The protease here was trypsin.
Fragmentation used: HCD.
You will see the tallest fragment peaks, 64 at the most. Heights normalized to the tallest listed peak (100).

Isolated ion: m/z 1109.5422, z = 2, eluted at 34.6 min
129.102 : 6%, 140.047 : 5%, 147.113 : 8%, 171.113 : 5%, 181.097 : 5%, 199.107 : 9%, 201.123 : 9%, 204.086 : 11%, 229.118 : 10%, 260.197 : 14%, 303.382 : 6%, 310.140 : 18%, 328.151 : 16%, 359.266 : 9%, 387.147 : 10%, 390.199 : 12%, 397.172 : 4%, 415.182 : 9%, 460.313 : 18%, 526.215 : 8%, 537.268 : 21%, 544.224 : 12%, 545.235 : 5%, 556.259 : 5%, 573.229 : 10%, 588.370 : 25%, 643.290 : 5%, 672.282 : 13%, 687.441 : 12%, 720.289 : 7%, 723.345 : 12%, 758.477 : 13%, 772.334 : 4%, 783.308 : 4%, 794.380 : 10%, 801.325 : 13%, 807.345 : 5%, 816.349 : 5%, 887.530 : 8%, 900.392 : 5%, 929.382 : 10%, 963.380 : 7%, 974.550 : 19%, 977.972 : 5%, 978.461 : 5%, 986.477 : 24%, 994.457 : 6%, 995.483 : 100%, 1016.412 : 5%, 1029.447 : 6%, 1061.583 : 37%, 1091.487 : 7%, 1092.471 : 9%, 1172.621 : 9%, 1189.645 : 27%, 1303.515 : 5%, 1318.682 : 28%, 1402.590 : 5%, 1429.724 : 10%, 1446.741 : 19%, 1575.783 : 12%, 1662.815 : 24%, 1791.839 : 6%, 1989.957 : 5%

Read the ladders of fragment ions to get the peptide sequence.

The precursor sits at m/z 1109.5422 with charge 2+, so the neutral mass is 2217.070 Da.

y ions: C-terminus first, starting mass water plus a proton (19.018):
y1 147.113: +128.095 = K
y2 260.197: +113.084 = L/I
y3 359.266: +99.069 = V
y4 460.313: +101.047 = T
y5 588.370: +128.057 = Q
y6 687.441: +99.071 = V
y7 758.477: +71.036 = A
y9 974.550: +216.073 = maybe D + T, or E + S; order not shown
y10 1061.583: +87.033 = S
y11 1189.645: +128.062 = Q
y12 1318.682: +129.037 = E
y13 1446.741: +128.059 = Q
y14 1575.783: +129.042 = E
y15 1662.815: +87.032 = S
y? 1989.957: +327.142 = a gap that this step does not resolve
End of the y ladder to MH+: 228.12 = maybe D + L/I, or E + V; order not shown

b series | from N-terminus | start H+ (1.007):
b2 229.118: +228.111 = maybe D + L/I, or E + V, or M + P; order not shown
b? 556.259: +327.141 = a gap that this step does not resolve
b? 643.290: +87.031 = S
b? 772.334: +129.044 = E
b? 900.392: +128.058 = Q
b? 1029.447: +129.055 = E

These singly charged ions give only part of the sequence: <gap 228.111><gap 327.141>SEQEQS<gap 216.073>AVQTVLK. L = Leu or Ile.

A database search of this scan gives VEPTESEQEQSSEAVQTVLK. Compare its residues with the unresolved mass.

228.111 = VE (calculated 228.111)
327.141 = PTE (calculated 327.143)
216.073 = SE (calculated 216.075)
Calculated mass 2217.065 Da; observed 2217.070 Da.

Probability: 99%
Fragment annotation:
147.113: y1
260.197: y2
359.266: y3
460.313: y4
588.370: y5
687.441: y6
758.477: y7
974.550: y9
1061.583: y10
1189.645: y11
1318.682: y12
1446.741: y13
1575.783: y14
1662.815: y15
1989.957: y18
995.483: y18^2+
229.118: b2
556.259: b5
643.290: b6
772.334: b7
900.392: b8
1029.447: b9
129.102: y1-H2O
1172.621: y11-NH3
1429.724: y13-NH3
986.477: y18-H2O^2+
201.123: a2
171.113: int AV
181.097: int PT-H2O
199.107: int PT
310.140: int EPT-H2O
328.151: int EPT
415.182: int PTES
544.224: int PTESE
672.282: int PTESEQ